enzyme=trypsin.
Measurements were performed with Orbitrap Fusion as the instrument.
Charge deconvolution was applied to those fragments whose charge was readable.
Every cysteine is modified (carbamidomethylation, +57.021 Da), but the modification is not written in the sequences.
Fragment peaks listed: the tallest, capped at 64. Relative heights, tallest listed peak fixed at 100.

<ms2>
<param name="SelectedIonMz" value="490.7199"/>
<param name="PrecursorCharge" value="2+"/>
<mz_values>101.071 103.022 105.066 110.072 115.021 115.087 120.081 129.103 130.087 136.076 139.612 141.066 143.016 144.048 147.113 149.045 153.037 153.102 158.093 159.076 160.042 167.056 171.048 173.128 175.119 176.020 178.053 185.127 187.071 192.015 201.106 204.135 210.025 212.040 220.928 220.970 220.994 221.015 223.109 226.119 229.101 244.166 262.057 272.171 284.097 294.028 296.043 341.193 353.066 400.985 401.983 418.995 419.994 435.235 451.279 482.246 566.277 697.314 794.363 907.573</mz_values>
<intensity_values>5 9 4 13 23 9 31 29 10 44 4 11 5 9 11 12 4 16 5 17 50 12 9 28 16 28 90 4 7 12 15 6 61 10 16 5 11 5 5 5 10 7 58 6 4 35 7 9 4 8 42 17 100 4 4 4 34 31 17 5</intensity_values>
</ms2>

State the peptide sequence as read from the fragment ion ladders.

The neutral mass is 979.425 Da for the 2+ precursor at m/z 490.7199.

y-ion series, C-terminus onward, starting at 19.018 (water plus a proton):
y1 175.119: +156.101 = R
y2 272.171: +97.052 = P
y3 435.235: +163.064 = Y
y4 566.277: +131.042 = M
y5 697.314: +131.037 = M
y6 794.363: +97.049 = P
MH+ minus the last y ion: 186.07 = a gap that may be W, or A + D, or E + G (this step gives no order)

Combined: [186.07 Da]PMMYPR. These steps give only the mass of each gap.

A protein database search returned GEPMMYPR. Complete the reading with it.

186.07 = GE (calculated 186.064)
The peptide's calculated mass is 979.426 Da.

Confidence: near certain, 99%
Labelled peaks: immonium Y 136.076; y1-NH3 158.093; a2 159.076; y1 175.119; b2 187.071; y2 272.171; y3 435.235; y4 566.277; y5 697.314; y6 794.363